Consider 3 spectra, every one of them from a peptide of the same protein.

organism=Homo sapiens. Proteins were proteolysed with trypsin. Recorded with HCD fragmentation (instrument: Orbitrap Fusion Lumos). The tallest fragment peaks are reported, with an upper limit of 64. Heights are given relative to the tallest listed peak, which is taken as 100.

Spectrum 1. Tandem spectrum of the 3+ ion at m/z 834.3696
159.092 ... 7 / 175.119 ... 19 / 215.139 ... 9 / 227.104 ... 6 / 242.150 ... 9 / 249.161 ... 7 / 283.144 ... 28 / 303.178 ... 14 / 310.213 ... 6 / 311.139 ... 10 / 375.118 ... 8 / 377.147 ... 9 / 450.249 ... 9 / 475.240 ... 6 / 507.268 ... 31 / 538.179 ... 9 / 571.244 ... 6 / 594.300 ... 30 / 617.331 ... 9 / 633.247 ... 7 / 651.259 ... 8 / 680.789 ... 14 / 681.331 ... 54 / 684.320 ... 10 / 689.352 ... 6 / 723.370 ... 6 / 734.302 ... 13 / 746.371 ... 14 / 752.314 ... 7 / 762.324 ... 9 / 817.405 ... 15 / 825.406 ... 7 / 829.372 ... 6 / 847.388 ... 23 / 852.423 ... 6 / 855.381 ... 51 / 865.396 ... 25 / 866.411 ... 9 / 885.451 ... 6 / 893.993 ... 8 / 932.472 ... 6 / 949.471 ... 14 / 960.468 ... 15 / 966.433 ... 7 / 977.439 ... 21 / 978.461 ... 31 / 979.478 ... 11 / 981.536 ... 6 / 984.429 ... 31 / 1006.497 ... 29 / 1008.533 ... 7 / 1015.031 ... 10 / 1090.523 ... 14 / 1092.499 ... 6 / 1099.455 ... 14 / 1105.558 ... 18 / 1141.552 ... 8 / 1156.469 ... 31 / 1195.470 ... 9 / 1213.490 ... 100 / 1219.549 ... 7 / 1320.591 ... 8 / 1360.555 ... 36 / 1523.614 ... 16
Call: YSDGDLTLIYFGGDEC(+71.04)SSGFQR (confidence 0.90)
Interpreted peaks:
y1 175.119
int LT 215.139
int YF-CO 283.144
y2 303.178
int YF 311.139
int SDGD 375.118
int FGGD 377.147
y3 450.249
y4 507.268
b5 538.179
y5 594.300
b6-H2O 633.247
b6 651.259
y12^2+ 680.789
y6 681.331
b7-H2O 734.302
b7 752.314
y13^2+ 762.324
b8-H2O 847.388
y7 855.381
b8 865.396
b9-H2O 960.468
b9 978.461
y8 984.429
y9 1099.455
b10 1141.552
y10 1156.469
y11-H2O 1195.470
y11 1213.490
y12 1360.555
y13 1523.614

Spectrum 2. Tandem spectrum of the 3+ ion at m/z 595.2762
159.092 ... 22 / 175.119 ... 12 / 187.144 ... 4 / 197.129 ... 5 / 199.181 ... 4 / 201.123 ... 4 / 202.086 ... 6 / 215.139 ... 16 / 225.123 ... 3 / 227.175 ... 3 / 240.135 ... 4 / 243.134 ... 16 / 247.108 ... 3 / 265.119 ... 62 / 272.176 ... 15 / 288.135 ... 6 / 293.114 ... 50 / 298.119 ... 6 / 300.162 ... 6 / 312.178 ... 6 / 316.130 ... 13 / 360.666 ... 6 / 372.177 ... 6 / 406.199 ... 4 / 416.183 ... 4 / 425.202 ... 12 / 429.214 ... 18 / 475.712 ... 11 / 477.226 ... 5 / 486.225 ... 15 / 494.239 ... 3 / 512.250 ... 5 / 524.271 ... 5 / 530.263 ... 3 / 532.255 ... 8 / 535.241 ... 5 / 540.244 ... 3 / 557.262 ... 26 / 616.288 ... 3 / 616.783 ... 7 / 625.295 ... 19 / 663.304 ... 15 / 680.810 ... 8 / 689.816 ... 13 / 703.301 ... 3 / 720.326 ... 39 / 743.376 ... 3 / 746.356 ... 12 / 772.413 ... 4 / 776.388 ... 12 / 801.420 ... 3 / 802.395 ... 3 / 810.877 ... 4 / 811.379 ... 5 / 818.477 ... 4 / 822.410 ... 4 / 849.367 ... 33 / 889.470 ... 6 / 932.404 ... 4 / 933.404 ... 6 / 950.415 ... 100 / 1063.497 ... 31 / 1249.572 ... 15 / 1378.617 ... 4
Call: YEIEWITEYAC(+71.04)HR (confidence 0.90)
Interpreted peaks:
immonium W 159.092
y1 175.119
int IT-CO 187.144
int IT-H2O 197.129
int IT 215.139
int EI-H2O 225.123
int EI 243.134
a2 265.119
int EW-CO 288.135
b2 293.114
int EW-H2O 298.119
y2 312.178
int EW 316.130
y5^2+ 360.666
int EIE 372.177
b3 406.199
y6-H2O^2+ 416.183
int IEW 429.214
y7^2+ 475.712
y3 486.225
int EWIT 530.263
y8^2+ 532.255
b4 535.241
y4 557.262
y9-H2O^2+ 616.288
y9-NH3^2+ 616.783
y9^2+ 625.295
y10-H2O^2+ 680.810
y10^2+ 689.816
y5 720.326
y11^2+ 746.356
y12^2+ 810.877
y12^2+ isotope 811.379
y6 849.367
y7-H2O 932.404
y7 950.415
y8 1063.497
y9 1249.572
y10 1378.617

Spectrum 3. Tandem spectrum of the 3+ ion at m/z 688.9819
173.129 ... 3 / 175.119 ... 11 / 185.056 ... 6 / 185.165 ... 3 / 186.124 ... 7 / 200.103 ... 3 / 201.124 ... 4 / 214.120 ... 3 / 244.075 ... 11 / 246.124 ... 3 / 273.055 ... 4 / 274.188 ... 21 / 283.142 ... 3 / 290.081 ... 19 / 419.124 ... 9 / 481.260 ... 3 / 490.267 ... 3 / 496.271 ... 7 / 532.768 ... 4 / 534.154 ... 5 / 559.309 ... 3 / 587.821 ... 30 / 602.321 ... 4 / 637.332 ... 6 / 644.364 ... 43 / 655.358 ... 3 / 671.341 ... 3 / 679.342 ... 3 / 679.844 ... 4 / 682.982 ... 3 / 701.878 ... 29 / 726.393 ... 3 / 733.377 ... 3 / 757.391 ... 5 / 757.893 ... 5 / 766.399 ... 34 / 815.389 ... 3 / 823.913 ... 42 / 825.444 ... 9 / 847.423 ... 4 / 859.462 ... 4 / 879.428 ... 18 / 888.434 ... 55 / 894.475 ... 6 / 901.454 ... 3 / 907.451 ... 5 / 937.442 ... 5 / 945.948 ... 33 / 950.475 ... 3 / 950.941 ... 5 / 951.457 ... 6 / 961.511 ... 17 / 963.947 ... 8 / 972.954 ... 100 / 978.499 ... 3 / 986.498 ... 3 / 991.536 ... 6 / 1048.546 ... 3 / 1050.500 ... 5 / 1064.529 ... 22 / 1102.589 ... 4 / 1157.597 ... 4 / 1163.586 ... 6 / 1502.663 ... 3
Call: C(+71.04)DEDEDIGRPQVFSEVR (confidence 0.90)
Interpreted peaks:
y1 175.119
y2 274.188
b2 290.081
b3 419.124
y8^2+ 481.260
y4 490.267
b4 534.154
y9^2+ 559.309
y10^2+ 587.821
y5 637.332
y11^2+ 644.364
parent-H2O^3+ 682.982
y12^2+ 701.878
y13-H2O^2+ 757.391
y13-H2O^2+ isotope 757.893
y13^2+ 766.399
y14^2+ 823.913
y15-H2O^2+ 879.428
y15^2+ 888.434
y16-NH3^2+ 937.442
y16^2+ 945.948
y8 961.511

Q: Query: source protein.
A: Cation-independent mannose-6-phosphate receptor (IGF2R, P11717).